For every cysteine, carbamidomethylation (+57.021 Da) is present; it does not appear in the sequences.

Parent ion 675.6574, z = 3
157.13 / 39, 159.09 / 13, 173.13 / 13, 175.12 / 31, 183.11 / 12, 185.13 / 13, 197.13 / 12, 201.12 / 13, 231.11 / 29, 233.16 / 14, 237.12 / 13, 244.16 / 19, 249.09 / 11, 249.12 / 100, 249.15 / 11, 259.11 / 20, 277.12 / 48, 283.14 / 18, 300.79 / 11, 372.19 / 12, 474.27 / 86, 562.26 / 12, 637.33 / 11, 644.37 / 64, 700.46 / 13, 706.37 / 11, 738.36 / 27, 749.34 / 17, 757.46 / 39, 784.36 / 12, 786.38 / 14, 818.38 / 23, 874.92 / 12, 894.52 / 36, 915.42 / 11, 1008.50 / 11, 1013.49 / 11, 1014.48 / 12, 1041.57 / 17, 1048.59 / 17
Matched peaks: y(1)+ +R = 175.12, y(4)+ +PTT = 474.27, y(6)+ +GI = 644.37, y(7)+ +L = 757.46, y(8)+ +H = 894.52, y(13)++ = 738.36, y(14)++ +C = 818.38, y(15)++ +L = 874.92, b(2)+ +EF = 277.12, y(13)-CH4SO++ = 706.37, y(14)-CH4SO++ = 786.38, b(2)-H2O+ = 259.11, b(3)-H2O+ = 372.19, a(2)+ = 249.12
Rank 1: EFLCSEAM[Oxidation]FHLGIPTTR 0.99
Modified residues: oxidation on M8 | Formula: C89H137N23O27S2 | Calculated monoisotopic mass: 2023.9496 Da | Error: +0.4 ppm | Share of listed intensity explained: 58% | Bonds covered: 8 of 16 | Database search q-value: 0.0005 | Precursor neutral mass: 2023.950 Da

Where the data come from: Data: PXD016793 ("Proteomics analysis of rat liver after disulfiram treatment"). Source species: Rattus norvegicus. Sample conditions: strain: Sprague-Dawley; material: liver; treatment: none (standard diet alone); dose: 0 mg/kg body weight; medium: standard diet; time: 12 weeks. Proteins were subjected to digestion with trypsin. How were the spectra acquired? On Q Exactive, using HCD.